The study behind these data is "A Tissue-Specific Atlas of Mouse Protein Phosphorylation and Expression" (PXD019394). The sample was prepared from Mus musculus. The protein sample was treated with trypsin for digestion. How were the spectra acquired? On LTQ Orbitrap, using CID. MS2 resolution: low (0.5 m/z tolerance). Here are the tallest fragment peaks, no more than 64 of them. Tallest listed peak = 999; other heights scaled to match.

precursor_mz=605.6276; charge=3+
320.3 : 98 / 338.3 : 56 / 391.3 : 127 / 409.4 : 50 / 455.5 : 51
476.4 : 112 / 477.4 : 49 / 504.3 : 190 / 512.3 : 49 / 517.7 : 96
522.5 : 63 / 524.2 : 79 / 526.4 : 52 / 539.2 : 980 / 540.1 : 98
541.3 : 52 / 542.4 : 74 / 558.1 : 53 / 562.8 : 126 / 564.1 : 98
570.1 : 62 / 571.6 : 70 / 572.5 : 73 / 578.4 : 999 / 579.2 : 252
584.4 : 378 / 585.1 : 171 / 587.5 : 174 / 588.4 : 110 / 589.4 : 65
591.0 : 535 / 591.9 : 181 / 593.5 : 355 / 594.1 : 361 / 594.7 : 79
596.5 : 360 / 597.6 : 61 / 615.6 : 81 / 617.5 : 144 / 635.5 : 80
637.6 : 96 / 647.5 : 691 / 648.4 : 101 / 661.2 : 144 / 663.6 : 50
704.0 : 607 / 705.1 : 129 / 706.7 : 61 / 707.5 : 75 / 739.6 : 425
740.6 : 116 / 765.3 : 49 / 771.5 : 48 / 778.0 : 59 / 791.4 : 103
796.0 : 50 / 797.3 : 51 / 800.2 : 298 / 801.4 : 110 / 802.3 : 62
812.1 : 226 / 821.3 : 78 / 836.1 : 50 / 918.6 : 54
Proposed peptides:
- EAHAILPM[+15.9949]QFHSFDR | 0.99
Modifications: oxidation on M8; Calculated mass: 1813.8570 Da; Precursor mass error: +2.2 ppm; Explained intensity: 39%; Backbone bonds with an ion: 9 of 14; Protein's organism: Mus musculus; Residues the ladder does not order: M8-F10, S12-R15
Labelled peaks: b3 338.3, b4 409.4, b9++ or b5-H2O 504.3, b5 522.5, y4 524.2, y13+++ 539.2, y8++ 542.4, y14+++ 562.8, y9++ 591.0, b6 635.5, y10++ 647.5, y5 661.2, y11++ 704.0, y12++ 739.6, y6-NH3 791.4